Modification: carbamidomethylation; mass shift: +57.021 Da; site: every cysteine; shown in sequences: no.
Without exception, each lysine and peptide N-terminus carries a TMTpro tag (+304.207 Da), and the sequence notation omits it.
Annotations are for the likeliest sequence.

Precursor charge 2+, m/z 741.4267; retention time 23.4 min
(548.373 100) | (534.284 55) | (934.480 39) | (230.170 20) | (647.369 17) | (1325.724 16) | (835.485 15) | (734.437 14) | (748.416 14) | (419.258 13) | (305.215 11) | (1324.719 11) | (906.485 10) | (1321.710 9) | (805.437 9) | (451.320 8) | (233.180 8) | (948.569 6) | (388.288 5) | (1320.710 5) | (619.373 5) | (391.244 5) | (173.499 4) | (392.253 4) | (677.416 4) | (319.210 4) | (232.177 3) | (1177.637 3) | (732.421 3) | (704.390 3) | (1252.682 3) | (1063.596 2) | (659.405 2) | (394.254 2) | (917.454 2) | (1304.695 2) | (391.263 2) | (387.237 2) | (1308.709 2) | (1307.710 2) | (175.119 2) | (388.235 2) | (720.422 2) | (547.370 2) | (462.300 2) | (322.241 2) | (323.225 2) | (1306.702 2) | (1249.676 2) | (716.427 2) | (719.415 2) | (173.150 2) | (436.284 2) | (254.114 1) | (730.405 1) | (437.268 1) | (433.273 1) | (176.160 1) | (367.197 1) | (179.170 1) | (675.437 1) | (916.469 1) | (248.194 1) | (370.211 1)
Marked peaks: 548.373 is y(2), 534.284 is b(2), 934.480 is b(6), 647.369 is b(3), 835.485 is y(5), 734.437 is y(4), 748.416 is b(4), 419.258 is b(1), 305.215 is tag ion, 906.485 is a(6), 805.437 is b(5), 451.320 is y(1), 948.569 is y(6), 619.373 is a(3), 677.416 is y(3), 732.421 is precursor-H2O++, 1063.596 is y(7), 659.405 is y(3)-H2O, 917.454 is b(6)-NH3, 391.263 is a(1), 720.422 is a(4), 716.427 is y(4)-H2O, 730.405 is b(4)-H2O, 916.469 is b(6)-H2O
Putative peptide: NDITGEPK
Confidence: confident
Close rivals: none in contention
Elemental formula: C52[13C]14H110N12[15N]4O21
Bond coverage: 7 of 7
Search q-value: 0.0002
Measured neutral mass: 1480.839 Da
Residues the ladder does not order: none

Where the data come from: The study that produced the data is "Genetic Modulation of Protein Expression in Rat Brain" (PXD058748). Source organism: Rattus norvegicus. The sample: material: whole brain. Proteolysis: trypsin. These are HCD spectra acquired on Orbitrap Fusion.